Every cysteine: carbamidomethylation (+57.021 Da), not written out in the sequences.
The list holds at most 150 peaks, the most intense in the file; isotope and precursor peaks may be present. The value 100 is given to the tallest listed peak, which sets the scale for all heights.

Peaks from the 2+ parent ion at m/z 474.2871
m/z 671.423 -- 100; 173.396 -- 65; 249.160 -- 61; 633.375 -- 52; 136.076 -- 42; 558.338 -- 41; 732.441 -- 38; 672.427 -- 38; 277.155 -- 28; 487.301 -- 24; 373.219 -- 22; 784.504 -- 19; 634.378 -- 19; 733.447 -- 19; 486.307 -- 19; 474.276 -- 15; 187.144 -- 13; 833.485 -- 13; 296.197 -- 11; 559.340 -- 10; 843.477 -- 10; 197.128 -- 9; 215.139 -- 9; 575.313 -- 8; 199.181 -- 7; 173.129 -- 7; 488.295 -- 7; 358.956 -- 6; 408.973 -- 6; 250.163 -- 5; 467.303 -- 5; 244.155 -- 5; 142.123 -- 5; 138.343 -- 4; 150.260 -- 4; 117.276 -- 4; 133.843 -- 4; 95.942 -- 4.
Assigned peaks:
136.08,Imm-Y
244.16,y4++
249.16,a2
250.16,a2 iso1
277.16,b2
487.30,y4
558.34,y5
559.34,y5 iso1
671.42,y6
672.43,y6 iso1
784.50,y7
Suggested sequence: YLLAQLAR (confident, 99%)
Theoretical neutral mass: 946.5600 Da
Precursor mass error: -0.4 ppm
Intensity explained: 49%
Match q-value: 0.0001
Species: Ferrimicrobium acidiphilum
Precursor neutral mass: 946.560 Da

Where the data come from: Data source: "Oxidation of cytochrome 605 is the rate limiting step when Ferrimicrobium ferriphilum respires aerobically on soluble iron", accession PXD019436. The biological source of the sample is Ferrimicrobium acidiphilum DSM 19497. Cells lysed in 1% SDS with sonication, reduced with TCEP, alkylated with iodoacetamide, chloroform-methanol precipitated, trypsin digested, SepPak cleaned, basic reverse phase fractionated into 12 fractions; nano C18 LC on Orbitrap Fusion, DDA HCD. Experimental condition: run type: fraction series; strain: DSM 19497; material: cells; fraction: basic reverse phase fraction 02. The protein sample was treated with trypsin for digestion. These are HCD spectra acquired on Orbitrap Fusion.